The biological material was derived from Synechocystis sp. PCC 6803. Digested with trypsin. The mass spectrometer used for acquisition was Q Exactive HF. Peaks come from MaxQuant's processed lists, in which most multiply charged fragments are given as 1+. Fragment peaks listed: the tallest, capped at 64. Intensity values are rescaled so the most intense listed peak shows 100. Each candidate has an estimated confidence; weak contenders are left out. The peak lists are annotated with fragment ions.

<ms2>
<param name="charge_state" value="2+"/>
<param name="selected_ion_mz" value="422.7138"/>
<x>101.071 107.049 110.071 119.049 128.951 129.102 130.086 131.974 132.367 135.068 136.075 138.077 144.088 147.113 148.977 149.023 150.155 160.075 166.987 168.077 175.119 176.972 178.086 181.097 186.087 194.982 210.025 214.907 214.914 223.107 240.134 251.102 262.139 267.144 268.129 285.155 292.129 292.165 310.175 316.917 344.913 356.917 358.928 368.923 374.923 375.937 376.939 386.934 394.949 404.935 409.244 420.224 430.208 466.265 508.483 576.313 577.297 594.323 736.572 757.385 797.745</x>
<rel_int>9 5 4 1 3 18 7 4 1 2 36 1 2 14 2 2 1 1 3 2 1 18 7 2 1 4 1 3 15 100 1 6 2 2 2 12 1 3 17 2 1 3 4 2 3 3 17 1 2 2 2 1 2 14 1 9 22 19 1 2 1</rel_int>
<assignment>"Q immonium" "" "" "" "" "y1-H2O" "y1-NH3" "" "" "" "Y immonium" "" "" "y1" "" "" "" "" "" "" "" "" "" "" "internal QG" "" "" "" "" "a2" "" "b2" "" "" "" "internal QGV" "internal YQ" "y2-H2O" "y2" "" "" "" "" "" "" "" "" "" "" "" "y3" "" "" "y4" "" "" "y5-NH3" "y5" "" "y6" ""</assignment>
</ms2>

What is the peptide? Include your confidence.
SYQGVYK
Chance of being right: 99%
Other possibilities: none in contention

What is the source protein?
Protein GrpE (grpE, Q59978), residues 160 to 166.

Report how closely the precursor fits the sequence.
The error is +0.4 ppm, given a calculated m/z of 422.7136.